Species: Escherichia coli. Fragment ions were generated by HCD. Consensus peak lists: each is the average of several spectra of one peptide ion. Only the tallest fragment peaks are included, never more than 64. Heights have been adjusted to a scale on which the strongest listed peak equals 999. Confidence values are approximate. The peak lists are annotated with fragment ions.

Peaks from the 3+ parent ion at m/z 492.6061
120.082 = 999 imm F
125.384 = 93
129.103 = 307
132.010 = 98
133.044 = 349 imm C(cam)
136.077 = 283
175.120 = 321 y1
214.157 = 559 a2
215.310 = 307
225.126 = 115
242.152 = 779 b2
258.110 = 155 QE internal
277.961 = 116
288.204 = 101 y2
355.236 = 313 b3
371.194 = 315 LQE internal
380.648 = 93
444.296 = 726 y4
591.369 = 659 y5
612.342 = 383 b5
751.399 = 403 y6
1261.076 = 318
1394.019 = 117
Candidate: (cam)-ALLQELC(cam)FGVLR
Assignment confidence: 0.99
Not ruled out: none found
Modified residues: carbamidomethylation on the N-terminus and carbamidomethylation on C7
Calculated mass: 1474.7966 Da
Intensity explained: 77%
Cleavages seen: 8 of 11
Source protein: Ribosomal RNA small subunit methyltransferase B (rsmB, P36929)
Position in protein: 42-53
Order not fixed by the main ion series: A1-L2, Q4-E5, G9-V10